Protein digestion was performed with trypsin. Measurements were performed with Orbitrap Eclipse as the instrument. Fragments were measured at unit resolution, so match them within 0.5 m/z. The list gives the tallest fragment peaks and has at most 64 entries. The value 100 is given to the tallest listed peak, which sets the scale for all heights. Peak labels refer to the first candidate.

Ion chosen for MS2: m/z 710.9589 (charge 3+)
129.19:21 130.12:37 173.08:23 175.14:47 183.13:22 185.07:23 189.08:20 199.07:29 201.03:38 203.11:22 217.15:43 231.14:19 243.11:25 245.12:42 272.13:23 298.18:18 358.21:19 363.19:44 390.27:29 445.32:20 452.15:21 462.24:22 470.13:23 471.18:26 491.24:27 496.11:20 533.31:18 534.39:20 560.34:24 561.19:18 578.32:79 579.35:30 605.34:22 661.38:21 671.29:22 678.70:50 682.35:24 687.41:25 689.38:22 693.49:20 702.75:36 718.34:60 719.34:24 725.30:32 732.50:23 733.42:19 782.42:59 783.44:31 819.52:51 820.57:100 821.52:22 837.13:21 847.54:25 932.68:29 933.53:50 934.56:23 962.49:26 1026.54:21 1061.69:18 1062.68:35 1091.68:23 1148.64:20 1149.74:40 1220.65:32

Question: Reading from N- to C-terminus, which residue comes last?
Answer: Arginine (R).

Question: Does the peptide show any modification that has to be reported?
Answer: Yes, it is modified: oxidation on M14.

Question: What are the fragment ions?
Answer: y1 175.14; y3 390.27; y4 491.24; y5 578.32; y6 725.30; y6++ 363.19; y7 782.42; y9 1026.54; b2 203.11; b4 445.32; b6 689.38; b8 847.54; b11 1220.65; b2-H2O 185.07; b3-H2O 298.18; b6-H2O 671.29; a6 661.38; b5 or y5-H2O 560.34; y5 iso1 579.35; y7 iso1 783.44

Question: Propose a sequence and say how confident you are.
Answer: TTLEDEASEEDEGM[Oxidation]STSQR
Estimated probability: 99%
Alternatives: none

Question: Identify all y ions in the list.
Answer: y1, y3, y4, y5, y6, y7 and y9.

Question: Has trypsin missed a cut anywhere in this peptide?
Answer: None were missed.

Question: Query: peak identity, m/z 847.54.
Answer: You are looking at b8 at m/z 847.54, which corresponds to the first 8 residues (TTLEDEAS), charge 1+.

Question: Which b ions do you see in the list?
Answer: b2, b4, b6, b8 and b11.